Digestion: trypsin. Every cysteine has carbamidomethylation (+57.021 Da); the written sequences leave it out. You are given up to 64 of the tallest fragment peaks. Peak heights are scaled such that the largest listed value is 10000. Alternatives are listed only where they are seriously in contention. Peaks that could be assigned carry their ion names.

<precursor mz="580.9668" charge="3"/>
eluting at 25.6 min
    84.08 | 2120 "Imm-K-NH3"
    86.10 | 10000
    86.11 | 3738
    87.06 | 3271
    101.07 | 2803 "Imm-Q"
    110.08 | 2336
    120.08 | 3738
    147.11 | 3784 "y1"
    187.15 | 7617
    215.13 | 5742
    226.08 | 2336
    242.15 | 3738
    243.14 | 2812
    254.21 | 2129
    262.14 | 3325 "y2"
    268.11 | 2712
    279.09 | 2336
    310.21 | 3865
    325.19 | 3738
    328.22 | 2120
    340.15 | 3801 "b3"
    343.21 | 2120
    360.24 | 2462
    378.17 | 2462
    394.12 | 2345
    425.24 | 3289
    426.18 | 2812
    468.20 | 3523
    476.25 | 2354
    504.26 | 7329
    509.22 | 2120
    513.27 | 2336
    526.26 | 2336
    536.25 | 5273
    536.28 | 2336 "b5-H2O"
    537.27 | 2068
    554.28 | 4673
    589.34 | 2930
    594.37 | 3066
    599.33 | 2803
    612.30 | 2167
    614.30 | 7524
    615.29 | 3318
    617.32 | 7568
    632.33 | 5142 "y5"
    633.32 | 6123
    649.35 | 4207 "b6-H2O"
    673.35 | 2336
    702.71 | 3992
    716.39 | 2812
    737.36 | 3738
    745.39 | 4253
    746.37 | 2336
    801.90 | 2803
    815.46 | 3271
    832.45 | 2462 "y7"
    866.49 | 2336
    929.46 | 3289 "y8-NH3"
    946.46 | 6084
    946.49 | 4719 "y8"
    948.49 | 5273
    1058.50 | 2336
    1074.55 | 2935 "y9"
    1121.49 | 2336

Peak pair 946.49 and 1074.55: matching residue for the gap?
The residue matching the gap of 128.06 is glutamine (Q), residue mass 128.06.

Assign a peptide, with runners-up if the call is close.
  (pyro)-QDLLTLQNSLQELDK - confident

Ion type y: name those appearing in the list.
y1, y2, y5, y7, y8 and y9.

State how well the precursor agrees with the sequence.
Referenced to the computed m/z of 580.9720, the error is -8.9 ppm.

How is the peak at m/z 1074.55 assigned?
The peak at m/z 1074.55 is assigned to y9, which represents the last 9 residues (QNSLQELDK), charge 1+.